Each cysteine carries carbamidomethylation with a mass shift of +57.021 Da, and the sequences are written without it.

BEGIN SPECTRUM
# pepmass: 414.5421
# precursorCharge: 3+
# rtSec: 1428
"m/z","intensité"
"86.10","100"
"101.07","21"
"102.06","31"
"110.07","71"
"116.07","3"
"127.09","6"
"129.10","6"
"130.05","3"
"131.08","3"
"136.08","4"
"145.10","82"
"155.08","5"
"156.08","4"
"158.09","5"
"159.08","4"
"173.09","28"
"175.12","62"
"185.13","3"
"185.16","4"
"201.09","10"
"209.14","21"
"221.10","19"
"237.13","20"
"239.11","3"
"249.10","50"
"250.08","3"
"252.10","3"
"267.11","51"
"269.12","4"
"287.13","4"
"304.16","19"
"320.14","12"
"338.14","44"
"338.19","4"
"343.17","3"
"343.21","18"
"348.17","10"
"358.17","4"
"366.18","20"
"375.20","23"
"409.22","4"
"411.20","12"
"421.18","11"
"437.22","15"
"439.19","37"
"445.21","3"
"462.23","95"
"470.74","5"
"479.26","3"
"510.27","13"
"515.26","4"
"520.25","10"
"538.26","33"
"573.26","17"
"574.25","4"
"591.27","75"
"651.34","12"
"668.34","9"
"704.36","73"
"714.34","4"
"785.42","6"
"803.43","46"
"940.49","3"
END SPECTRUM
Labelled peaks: {"175.12": "y1+", "304.16": "y2+", "375.20": "y3+", "462.23": "y4+", "591.27": "y5+", "704.36": "y6+", "803.43": "y7+", "940.49": "y8+", "470.74": "y8++", "173.09": "b2+", "439.19": "b4+", "538.26": "b5+", "651.34": "b6+", "158.09": "y1-NH3+", "287.13": "y2-NH3+", "358.17": "y3-NH3+", "573.26": "y5-H2O+", "785.42": "y7-H2O+", "155.08": "b2-H2O+", "421.18": "b4-H2O+", "520.25": "b5-H2O+", "145.10": "a2+", "411.20": "a4+", "510.27": "a5+", "131.08": "SA-CO internal", "159.08": "SA internal", "201.09": "AE internal", "209.14": "HV-CO internal", "237.13": "HV internal", "239.11": "EH-CO internal", "249.10": "EH-H2O internal", "267.11": "EH internal", "320.14": "AEH-H2O internal", "338.14": "AEH internal", "348.17": "EHV-H2O internal", "366.18": "EHV internal", "437.22": "AEHV internal", "479.26": "EHVI internal", "86.10": "imm(L/I)", "102.06": "imm(E)", "110.07": "imm(H)"}
Best hit: TAEHVIESAER
Reliability: high
Calculated mass: 1240.6048 Da; Matched intensity: 89%; Bonds covered: 9 of 10; Protein match: Uncharacterized protein (MLI01_28570, A0A4Y4BB27); Protein positions: 2-12; Order not shown by the fragments: T1-A2

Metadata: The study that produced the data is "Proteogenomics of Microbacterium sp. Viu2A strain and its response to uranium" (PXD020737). Sample origin: Microbacterium sp. Recorded for this sample: strain: Viu2A. The proteins underwent trypsin digestion. Spectra were acquired on Q Exactive HF.